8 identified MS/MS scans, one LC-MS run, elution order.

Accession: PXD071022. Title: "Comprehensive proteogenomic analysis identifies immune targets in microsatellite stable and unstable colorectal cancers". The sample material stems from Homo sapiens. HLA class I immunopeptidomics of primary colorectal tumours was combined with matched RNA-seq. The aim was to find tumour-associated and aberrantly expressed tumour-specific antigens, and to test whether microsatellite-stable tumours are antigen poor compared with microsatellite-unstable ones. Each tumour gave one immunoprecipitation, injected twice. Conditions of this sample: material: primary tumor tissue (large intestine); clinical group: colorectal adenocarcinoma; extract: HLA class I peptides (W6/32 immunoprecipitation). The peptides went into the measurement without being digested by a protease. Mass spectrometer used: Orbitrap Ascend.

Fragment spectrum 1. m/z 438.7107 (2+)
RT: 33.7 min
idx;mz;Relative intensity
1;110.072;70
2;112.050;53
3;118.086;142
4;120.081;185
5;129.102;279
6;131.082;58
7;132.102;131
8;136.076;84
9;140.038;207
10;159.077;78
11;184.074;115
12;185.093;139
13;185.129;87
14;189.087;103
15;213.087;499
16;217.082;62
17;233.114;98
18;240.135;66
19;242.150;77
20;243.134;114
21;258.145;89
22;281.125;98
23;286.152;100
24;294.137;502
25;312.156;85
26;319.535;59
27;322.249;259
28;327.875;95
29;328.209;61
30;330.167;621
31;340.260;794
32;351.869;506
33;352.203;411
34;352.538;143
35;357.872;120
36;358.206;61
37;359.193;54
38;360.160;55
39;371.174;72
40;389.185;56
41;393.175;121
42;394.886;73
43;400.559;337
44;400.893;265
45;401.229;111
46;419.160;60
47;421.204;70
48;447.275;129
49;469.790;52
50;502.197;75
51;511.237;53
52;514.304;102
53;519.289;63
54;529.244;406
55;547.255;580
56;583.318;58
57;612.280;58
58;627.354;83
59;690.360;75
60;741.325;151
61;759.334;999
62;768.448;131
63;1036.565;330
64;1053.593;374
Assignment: KEMGTPDV
Posterior probability: 98%
Formula: C36H61N9O14S | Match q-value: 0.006 | From protein: Large ribosomal subunit protein eL31 (RPL31, P62899) | Protein's organism: Homo sapiens | Stretches of unproven order: K1-E2, G4-T5
Fragment ions:
ion	m/z
y1	118.086
y2	233.114
y3	330.167
b2	258.145
b3	389.185
b5	547.255
b7	759.334
y3-H2O	312.156
b2-H2O	240.135
b3-H2O	371.174
b5-H2O	529.244
b7-H2O	741.325
internal EMGT	419.160

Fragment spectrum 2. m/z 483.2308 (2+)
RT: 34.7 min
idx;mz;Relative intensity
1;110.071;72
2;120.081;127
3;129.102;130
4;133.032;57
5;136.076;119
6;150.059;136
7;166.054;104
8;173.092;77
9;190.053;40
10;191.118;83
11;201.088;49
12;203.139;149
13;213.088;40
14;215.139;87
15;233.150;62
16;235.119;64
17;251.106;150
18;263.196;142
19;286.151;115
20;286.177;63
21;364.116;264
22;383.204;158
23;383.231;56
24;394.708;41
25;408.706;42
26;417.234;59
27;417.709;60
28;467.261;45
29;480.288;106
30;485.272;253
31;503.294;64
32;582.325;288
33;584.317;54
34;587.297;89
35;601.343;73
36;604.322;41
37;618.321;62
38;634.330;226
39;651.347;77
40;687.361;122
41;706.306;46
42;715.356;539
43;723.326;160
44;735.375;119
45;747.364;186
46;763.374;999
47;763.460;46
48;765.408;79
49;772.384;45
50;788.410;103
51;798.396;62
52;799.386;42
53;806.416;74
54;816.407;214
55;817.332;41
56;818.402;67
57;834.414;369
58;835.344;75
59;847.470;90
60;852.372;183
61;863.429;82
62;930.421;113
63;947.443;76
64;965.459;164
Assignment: IERMGQTM
Posterior probability: 99%
Formula: C38H68N12O13S2 | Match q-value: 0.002 | From protein: Heterogeneous nuclear ribonucleoprotein M (HNRNPM, P52272) | Protein's organism: Homo sapiens | Stretches of unproven order: R3-G5
Fragment ions:
ion	m/z
y1	150.059
y2	251.106
y6	723.326
y7	852.372
b5	587.297
b6	715.356
b7	816.407
b7^2+	408.706
y6-NH3	706.306
y7-NH3	835.344
b7-H2O	798.396
a2	215.139
a6	687.361
a7	788.410
precursor	965.459

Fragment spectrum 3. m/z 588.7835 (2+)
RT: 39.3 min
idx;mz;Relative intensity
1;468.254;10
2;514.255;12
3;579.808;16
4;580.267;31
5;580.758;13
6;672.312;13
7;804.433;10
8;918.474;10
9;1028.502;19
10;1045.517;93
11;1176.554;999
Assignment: REWAEAQRM
Posterior probability: 90%
Formula: C49H77N17O15S | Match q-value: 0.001 | From protein: Laminin subunit alpha-3 (LAMA3, Q16787) | Protein's organism: Homo sapiens | Stretches of unproven order: R1-E5, A6-R8
Fragment ions:
ion	m/z
b5	672.312
b8^2+	514.255
precursor-NH3^2+	580.267
precursor	1176.554

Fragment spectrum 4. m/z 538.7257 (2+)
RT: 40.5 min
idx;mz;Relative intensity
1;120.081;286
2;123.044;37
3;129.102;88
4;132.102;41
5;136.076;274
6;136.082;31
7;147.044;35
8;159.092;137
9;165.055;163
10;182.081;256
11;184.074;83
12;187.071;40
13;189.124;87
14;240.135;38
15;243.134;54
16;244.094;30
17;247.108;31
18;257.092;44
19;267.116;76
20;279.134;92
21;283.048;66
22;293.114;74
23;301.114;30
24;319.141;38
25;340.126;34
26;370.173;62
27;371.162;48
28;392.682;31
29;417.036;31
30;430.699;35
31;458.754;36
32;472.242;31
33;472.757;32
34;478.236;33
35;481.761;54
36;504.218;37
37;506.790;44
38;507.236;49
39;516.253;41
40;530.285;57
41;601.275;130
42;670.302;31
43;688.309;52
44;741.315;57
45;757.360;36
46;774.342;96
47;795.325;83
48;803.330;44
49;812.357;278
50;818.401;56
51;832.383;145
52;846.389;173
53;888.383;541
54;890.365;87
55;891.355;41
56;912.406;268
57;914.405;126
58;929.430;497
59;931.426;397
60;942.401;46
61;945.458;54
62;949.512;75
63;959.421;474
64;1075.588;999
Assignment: WSDSPGQHY
Posterior probability: 90%
Formula: C48H61N13O16 | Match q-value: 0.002 | From protein: SH2B adapter protein 2 (SH2B2, O14492) | Protein's organism: Homo sapiens | Stretches of unproven order: G6-Q7
Fragment ions:
ion	m/z
y1	182.081
y2	319.141
y4	504.218
y5	601.275
y6	688.309
y7	803.330
y8	890.365
y6-H2O	670.302
imm. Y	136.076
imm. W	159.092

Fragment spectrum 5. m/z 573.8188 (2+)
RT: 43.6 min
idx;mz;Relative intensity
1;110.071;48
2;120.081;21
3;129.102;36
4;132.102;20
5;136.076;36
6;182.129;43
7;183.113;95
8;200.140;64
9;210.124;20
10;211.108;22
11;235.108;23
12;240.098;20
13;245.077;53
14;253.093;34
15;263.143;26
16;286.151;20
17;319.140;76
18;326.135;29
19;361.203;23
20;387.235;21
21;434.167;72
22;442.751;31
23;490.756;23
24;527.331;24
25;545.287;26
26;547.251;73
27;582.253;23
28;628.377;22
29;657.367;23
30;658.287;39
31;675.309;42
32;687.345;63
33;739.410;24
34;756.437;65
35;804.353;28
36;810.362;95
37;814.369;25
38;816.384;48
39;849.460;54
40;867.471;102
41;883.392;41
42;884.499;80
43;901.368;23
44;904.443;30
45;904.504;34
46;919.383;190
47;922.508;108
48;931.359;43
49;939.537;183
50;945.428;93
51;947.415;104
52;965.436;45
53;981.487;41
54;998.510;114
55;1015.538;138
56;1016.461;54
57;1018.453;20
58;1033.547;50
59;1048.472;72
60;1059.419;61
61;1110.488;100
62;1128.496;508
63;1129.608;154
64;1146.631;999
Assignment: REKLTQQMI
Posterior probability: 90%
Formula: C48H87N15O15S | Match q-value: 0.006 | From protein: Rho-associated protein kinase 2 (ROCK2, O75116) | Protein's organism: Homo sapiens | Stretches of unproven order: R1-E2, K3-L4
Fragment ions:
ion	m/z
y1	132.102
y2	263.143
b2	286.151
b4	527.331
b5	628.377
b6	756.437
b7	884.499
b7^2+	442.751
b8	1015.538
b6-NH3	739.410
b7-NH3	867.471
b8-NH3	998.510
precursor	1146.631
Probable second peptide in the scan: QVDEQIDHY [z=2] - y2 319.140, y3 434.167, y4 547.251, y5 675.309, y6 804.353, y7 919.383, b8 965.436, y8 1018.453

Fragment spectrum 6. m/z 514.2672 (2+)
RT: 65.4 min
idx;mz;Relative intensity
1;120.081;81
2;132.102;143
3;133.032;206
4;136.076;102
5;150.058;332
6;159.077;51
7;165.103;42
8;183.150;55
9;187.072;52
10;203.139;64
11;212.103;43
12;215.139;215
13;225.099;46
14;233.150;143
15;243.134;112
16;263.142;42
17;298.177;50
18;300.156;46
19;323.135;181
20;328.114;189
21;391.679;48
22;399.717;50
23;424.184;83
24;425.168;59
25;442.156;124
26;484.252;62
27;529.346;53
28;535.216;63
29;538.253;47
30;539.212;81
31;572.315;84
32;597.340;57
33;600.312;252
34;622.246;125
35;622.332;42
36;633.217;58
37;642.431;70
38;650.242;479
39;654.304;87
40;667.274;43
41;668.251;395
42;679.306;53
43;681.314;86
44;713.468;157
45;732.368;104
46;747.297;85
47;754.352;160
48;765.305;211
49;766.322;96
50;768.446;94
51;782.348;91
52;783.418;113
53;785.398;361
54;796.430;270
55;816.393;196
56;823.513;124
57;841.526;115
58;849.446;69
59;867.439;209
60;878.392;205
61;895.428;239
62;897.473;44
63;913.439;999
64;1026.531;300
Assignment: IEGMLSHQL
Posterior probability: 90%
Formula: C44H74N12O14S | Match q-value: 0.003 | From protein: Proliferation-associated protein 2G4 (PA2G4, Q9UQ80) | Protein's organism: Homo sapiens | Stretches of unproven order: I1-E2, S6-Q8
Fragment ions:
ion	m/z
y1	132.102
y4	484.252
y5	597.340
y7	785.398
b2	243.134
b3	300.156
a2	215.139

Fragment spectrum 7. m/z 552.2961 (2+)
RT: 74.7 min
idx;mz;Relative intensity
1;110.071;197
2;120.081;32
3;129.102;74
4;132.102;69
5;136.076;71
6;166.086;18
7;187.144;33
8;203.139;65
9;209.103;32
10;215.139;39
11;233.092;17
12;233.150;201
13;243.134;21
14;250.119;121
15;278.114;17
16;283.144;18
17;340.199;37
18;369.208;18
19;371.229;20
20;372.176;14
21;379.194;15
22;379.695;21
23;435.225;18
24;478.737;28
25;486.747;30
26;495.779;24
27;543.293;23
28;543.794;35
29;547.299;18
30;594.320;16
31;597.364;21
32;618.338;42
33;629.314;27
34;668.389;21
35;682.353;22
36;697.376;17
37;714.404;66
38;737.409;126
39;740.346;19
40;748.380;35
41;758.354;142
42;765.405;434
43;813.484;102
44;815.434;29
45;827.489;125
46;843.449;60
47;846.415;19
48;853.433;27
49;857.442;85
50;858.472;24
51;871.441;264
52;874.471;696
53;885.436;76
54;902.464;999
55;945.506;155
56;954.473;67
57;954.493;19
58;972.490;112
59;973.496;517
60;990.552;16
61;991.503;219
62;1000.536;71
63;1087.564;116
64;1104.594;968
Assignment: KELEEEITL
Posterior probability: 90%
Formula: C48H82N10O19 | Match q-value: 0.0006 | From protein: Rho-associated protein kinase 2 (ROCK2, O75116) | Protein's organism: Homo sapiens | Stretches of unproven order: K1-L3
Fragment ions:
ion	m/z
y1	132.102
y2	233.150
b3	371.229
b5	629.314
b6	758.354
b7	871.441
b8	972.490
b8^2+	486.747
y2-H2O	215.139
b6-H2O	740.346
b7-H2O	853.433
b8-H2O	954.473
a7	843.449
precursor-H2O^2+	543.293
Probable second peptide in the scan: NYLRAFHAL [z=2] - y2 203.139, b2 278.114, y3 340.199, b4 547.299, b5 618.338, y6 714.404, b6 765.405, y7 827.489, b7 902.464, b8 973.496, y8 990.552

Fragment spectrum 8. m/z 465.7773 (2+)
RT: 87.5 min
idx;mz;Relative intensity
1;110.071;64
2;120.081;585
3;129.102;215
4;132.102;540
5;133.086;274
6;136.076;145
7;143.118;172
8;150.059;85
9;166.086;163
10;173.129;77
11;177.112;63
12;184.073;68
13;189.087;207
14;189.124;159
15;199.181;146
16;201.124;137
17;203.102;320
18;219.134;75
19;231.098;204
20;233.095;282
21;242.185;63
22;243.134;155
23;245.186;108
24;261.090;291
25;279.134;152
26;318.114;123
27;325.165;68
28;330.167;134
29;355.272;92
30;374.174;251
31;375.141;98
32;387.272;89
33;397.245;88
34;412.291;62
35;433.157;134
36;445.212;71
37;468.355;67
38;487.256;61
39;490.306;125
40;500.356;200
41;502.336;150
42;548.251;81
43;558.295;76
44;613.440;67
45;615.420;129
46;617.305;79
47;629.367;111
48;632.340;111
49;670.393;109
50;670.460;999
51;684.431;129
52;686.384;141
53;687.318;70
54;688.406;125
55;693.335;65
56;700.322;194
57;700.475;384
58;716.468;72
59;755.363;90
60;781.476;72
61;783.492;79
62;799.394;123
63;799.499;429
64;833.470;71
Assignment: MEGIIRVL
Posterior probability: 99%
Formula: C41H75N11O11S | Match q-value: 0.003 | From protein: Spatacsin (SPG11, Q96JI7) | Protein's organism: Homo sapiens | Stretches of unproven order: R6-V7
Fragment ions:
ion	m/z
y1	132.102
y3	387.272
y4	500.356
y5	613.440
y6	670.460
y7	799.499
b2	261.090
b3	318.114
a2	233.095